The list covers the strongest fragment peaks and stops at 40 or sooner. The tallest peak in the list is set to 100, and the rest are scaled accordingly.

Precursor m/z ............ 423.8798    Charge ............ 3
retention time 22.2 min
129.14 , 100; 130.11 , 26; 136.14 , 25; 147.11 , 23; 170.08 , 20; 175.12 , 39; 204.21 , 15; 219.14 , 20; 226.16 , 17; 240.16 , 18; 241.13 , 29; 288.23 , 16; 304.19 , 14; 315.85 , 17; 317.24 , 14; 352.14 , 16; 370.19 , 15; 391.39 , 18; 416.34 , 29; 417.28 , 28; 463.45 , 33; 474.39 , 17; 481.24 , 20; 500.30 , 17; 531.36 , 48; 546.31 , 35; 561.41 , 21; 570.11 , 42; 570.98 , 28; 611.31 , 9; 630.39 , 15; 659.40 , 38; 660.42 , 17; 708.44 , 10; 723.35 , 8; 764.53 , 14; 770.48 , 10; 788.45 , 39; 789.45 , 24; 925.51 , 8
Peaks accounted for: 175.12 y1; 304.19 y2; 317.24 a3; 417.28 y3; 463.45 y7^2; 546.31 y4; 611.31 b5; 659.40 y5; 660.42 y5+i; 770.48 y6-H2O; 788.45 y6; 789.45 y6+i; 925.51 y7
Peptide call: LQCHEIELER 99%
Mods: none
Mass error: -0.6 ppm
Explained intensity: 32%
Backbone bonds with an ion: 7 of 9
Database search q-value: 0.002
Protein: Rho GTPase-activating protein 42 (Arhgap42, B2RQE8)
Organism: Mus musculus
Neutral mass: 1268.618 Da
Order not fixed by the main ion series: L1-C3

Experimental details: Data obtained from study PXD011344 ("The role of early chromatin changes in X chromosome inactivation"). Organism: Mus musculus. The sample: strain: TX1072 female embryonic stem cell line or derived clone; material: embryonic stem cell nuclear extract; extract: anti-FLAG immunoprecipitation, on-bead digest. Peptides were generated by digestion with trypsin. Mass spectrometer: Orbitrap Fusion. Fragmentation method: HCD. Fragment m/z values are accurate only to about 0.5.